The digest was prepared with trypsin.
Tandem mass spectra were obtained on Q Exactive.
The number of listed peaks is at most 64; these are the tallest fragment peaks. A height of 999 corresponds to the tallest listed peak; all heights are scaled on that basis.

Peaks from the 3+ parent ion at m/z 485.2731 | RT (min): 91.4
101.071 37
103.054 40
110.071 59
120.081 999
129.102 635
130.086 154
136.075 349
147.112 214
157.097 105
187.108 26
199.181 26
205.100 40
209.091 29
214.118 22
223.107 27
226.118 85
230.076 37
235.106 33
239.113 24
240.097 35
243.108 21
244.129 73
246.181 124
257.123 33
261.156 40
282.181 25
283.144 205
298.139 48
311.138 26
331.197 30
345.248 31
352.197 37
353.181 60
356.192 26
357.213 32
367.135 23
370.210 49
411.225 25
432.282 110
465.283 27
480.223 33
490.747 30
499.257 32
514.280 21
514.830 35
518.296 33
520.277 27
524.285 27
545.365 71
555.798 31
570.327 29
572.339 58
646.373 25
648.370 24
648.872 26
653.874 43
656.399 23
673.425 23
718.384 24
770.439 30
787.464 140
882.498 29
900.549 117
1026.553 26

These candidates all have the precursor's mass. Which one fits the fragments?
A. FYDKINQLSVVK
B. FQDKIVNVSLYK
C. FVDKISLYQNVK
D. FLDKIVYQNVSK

Selected: A, FYDKINQLSVVK.

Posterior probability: 99%
Assignments: y1+ = 147.112, y2+ = 246.181, y3+ = 345.248, y4+ = 432.282, y5+ = 545.365, y6+ = 673.425, y7+ = 787.464, y8+ = 900.549, y9++ = 514.830, y10++ = 572.339, y11++ = 653.874, b2+ = 311.138, y1-H2O+ = 129.102, y1-NH3+ = 130.086, y6-NH3+ = 656.399, y7-NH3+ = 770.439, a2+ = 283.144, internal-SV = 187.108, internal-NQ = 243.108, internal-DK = 244.129, internal-INQ = 356.192, internal-DKI = 357.213, internal-YDKI = 520.277, Q immonium = 101.071, F immonium = 120.081, Y immonium = 136.075